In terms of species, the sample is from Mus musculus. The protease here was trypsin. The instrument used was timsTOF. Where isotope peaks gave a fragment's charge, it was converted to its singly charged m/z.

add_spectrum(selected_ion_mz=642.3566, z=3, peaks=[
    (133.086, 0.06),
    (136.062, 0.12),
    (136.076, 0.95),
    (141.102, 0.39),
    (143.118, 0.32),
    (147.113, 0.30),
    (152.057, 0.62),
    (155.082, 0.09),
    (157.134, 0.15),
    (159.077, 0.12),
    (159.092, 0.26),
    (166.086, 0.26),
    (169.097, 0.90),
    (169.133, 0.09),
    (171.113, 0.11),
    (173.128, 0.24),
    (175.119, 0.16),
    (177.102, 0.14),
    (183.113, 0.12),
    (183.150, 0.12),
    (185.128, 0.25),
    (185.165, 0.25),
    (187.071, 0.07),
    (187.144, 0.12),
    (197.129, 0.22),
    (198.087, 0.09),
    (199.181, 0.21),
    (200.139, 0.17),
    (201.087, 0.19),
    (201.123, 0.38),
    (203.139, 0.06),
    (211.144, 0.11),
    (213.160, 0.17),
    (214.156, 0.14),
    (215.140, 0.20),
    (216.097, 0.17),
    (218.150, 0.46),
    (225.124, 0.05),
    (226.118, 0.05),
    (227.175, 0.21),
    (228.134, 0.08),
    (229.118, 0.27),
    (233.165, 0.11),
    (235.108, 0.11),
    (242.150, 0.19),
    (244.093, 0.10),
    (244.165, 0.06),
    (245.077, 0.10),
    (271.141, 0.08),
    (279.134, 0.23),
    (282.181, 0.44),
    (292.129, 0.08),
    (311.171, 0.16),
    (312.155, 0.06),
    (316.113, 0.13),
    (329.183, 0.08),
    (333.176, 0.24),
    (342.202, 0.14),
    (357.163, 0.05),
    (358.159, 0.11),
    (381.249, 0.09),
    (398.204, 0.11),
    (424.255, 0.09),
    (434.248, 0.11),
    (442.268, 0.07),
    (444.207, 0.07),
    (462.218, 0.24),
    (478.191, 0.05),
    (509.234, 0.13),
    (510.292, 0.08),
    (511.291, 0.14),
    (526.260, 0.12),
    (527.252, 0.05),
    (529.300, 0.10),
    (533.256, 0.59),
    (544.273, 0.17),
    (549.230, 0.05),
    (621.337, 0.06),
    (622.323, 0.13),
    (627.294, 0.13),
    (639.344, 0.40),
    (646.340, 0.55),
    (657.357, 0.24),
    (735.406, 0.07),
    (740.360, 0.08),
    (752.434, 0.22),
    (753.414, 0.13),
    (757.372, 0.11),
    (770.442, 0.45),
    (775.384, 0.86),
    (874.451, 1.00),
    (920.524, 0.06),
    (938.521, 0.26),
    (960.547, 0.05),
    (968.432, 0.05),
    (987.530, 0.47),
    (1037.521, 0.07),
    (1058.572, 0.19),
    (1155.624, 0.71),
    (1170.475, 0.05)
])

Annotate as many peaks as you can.
y1 +K: 147.113
y2 +A: 218.150
y3 +D: 333.176
y4 +E: 462.218
y5 +A: 533.256
y6 +L: 646.340
y7 +E: 775.384
y8 +V: 874.451
y9 +I: 987.530
y10 +A: 1058.572
y11 +P: 1155.624
b2 +QL: 242.150
b3 +S: 329.183
b5 +QS: 544.273
b6 +L: 657.357
b7 +L: 770.442
b9 +PA: 938.521
y2-H2O: 200.139
y2-NH3: 201.123
y4-H2O: 444.207
y7-H2O: 757.372
b2-NH3: 225.124
b3-H2O: 311.171
b3-NH3: 312.155
b5-H2O: 526.260
b5-NH3: 527.252
b6-H2O: 639.344
b7-H2O: 752.434
b7-NH3: 753.414
b9-H2O: 920.524
a2: 214.156
internal PA-CO: 141.102
internal AI-CO: 157.134
internal DA-CO: 159.077
internal PA: 169.097
internal LP-CO: 183.150
internal AI: 185.128
internal IV-CO: 185.165
internal DA: 187.071
internal SQ-H2O: 198.087
internal LL-CO: 199.181
internal AE: 201.087
internal LP: 211.144
internal IV: 213.160
internal SQ: 216.097
internal LL: 227.175
internal VE: 229.118
internal ED: 245.077
internal LPA: 282.181
internal AED: 316.113
internal IVE: 342.202
internal PAIV: 381.249
internal QSLL: 442.268
internal PAIVE: 510.292

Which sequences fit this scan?
QLSQSLLPAIVELAEDAK
Probability: 99%

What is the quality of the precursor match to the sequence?
The m/z should be 642.3578 in theory, so the error is -1.9 ppm.

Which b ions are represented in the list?
b2, b3, b5, b6, b7 and b9.

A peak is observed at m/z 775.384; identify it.
At m/z 775.384 the ion is y7, which denotes the last 7 residues (ELAEDAK), charge 1+.